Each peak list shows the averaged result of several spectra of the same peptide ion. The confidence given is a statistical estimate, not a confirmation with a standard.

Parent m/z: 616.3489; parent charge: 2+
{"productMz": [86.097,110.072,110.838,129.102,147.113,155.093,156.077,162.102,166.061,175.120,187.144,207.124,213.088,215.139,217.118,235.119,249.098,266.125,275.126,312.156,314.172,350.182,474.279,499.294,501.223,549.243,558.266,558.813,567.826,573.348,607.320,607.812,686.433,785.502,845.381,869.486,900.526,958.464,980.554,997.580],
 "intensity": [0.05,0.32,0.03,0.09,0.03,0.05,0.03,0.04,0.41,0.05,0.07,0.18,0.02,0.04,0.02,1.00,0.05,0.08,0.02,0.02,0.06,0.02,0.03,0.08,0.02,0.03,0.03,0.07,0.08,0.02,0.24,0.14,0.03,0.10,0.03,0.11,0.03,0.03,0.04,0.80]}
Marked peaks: 86.097 (imm. L/I); 110.072 (imm. H); 129.102 (y_1-H2O); 147.113 (y_1); 207.124 (a_2); 213.088 (int. PD); 235.119 (b_2); 312.156 (int. PDV); 474.279 (y_4); 499.294 (y_9^2); 558.813 (y_10-H2O^2); 567.826 (y_10^2); 573.348 (y_5); 686.433 (y_6); 785.502 (y_7); 900.526 (y_8); 980.554 (y_9-NH3); 997.580 (y_9)
Putative peptide: PHPDVLVGNRK (99%)
PTMs: none | Elemental formula: C54H90N18O15 | Intensity explained: 65% | Bonds covered: 8 of 10

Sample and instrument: The sample was prepared from Escherichia coli. The spectra were recorded with HCD fragmentation.